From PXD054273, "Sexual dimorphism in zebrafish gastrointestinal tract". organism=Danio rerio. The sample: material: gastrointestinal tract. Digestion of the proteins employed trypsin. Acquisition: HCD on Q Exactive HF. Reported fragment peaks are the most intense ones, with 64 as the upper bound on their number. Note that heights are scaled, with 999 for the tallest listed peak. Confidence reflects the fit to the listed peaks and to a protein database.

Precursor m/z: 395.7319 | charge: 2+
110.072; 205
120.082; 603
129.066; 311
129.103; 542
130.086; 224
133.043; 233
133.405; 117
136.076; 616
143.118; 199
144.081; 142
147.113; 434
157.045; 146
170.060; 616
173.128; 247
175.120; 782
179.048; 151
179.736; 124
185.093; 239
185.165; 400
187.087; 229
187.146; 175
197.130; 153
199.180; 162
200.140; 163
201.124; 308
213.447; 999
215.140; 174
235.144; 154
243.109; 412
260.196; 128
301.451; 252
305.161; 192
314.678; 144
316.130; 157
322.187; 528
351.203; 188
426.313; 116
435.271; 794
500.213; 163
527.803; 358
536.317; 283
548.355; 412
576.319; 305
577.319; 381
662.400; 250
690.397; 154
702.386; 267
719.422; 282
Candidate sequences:
1) AGNLIFR (0.90)
2) AGNIIFR (0.10)
These differ only by I and L, which have the same mass.
Error: -0.6 ppm; Intensity explained: 33%; Backbone bonds with an ion: 6 of 6; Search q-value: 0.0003; Residues whose order the peaks leave open: none
Interpreted peaks, taking the likeliest candidate: 435.271 y3; 175.120 y1; 120.082 F immonium; 322.187 y2; 548.355 y4; 243.109 b3; 129.066 b2; 719.422 y6; 702.386 y6-NH3; 662.400 y5; 305.161 y2-NH3